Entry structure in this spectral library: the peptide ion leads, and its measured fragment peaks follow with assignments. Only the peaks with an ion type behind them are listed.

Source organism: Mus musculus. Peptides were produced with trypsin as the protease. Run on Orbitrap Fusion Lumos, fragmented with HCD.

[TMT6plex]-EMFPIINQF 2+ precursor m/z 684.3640
120.081,6 Imm-F; 166.086,3 y1; 228.134,6 int IN; 230.170,26 whole tag; 243.108,8 int NQ
276.134,12 y2-H2O; 277.118,9 y2-NH3; 331.217,7 a1; 359.213,23 b1; 462.258,8 a2
490.253,45 b2; 609.326,23 a3; 637.321,100 b3; 734.373,25 b4; 819.463,20 a5
847.458,43 b5; 960.544,4 b6
Probability correct: 99%

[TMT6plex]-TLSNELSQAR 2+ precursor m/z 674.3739
158.092,8 y1-NH3; 175.119,34 y1; 229.129,10 y2-NH3; 230.170,100 whole tag; 303.223,17 a1
331.217,40 b1; 444.301,21 b2; 461.247,10 y4; 531.333,12 b3; 574.331,23 y5
645.376,26 b4; 665.369,11 precursor-H2O++; 703.373,7 y6; 746.425,18 a5; 774.418,72 b5
887.502,24 b6; 904.447,28 y8; 956.524,9 b7-H2O; 974.535,20 b7; 1017.531,27 y9
Probability correct: 99%

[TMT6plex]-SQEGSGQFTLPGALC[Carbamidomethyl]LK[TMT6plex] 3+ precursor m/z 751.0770
120.081,13 Imm-F; 226.118,20 int PGA; 230.170,100 whole tag; 376.275,97 y1; 489.360,54 y2
631.325,10 b4; 649.390,28 y3; 718.355,17 b5; 890.536,11 y6; 903.431,23 b7
959.496,16 y16-NH3++; 987.583,30 y7; 1050.498,8 b8; 1133.543,11 b9-H2O
Probability correct: 99%

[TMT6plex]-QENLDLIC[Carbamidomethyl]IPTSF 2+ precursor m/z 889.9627
120.081,10 Imm-F; 166.086,13 y1; 230.170,92 whole tag; 253.118,17 y2; 354.165,11 y3
358.228,15 b1; 451.219,10 y4; 487.271,14 b2; 601.313,23 b3; 829.424,100 b5
942.507,47 b6; 943.514,47 b6 isotope; 1055.593,17 b7
Probability correct: 99%